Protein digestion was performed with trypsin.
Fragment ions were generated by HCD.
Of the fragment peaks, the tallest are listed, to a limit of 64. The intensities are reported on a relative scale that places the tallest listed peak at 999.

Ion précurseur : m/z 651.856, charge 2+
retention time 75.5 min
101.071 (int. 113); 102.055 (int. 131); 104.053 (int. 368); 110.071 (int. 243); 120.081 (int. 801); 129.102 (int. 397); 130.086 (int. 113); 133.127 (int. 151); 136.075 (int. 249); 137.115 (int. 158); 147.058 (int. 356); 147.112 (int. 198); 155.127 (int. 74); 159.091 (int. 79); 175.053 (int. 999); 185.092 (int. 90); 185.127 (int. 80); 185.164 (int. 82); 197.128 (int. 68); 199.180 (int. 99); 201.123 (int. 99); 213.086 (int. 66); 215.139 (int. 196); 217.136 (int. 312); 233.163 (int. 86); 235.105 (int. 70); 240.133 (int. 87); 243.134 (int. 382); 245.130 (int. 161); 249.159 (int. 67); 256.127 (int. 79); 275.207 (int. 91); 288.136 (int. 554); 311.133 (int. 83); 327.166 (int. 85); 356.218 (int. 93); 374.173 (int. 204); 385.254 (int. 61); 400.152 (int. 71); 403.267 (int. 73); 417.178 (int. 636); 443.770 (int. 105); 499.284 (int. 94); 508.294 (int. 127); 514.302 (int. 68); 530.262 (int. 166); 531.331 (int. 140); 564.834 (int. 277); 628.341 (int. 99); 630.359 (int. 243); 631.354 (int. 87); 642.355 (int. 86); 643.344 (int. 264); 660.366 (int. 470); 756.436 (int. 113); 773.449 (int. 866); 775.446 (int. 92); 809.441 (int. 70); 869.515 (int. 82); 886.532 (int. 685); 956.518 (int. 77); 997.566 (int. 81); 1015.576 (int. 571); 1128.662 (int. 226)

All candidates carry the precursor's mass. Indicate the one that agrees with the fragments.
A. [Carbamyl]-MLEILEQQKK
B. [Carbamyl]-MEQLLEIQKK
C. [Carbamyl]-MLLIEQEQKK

A.

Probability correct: 0.99
Peak identities:
m/z 147.112: y1+
m/z 275.207: y2+
m/z 403.267: y3+
m/z 660.366: y5+
m/z 773.449: y6+
m/z 886.532: y7+
m/z 443.770: y7++
m/z 1015.576: y8+
m/z 508.294: y8++
m/z 1128.662: y9+
m/z 564.834: y9++
m/z 175.053: b1+
m/z 288.136: b2+
m/z 417.178: b3+
m/z 530.262: b4+
m/z 643.344: b5+
m/z 129.102: y1-H2O+
m/z 130.086: y1-NH3+
m/z 385.254: y3-H2O+
m/z 514.302: y4-NH3+
m/z 642.355: y5-H2O+
m/z 997.566: y8-H2O+
m/z 499.284: y8-H2O++
m/z 147.058: a1+
m/z 215.139: int(LE-CO)
m/z 243.134: int(LE)
m/z 356.218: int(LEI)
m/z 101.071: Imm-Q
m/z 102.055: Imm-E
m/z 104.053: Imm-M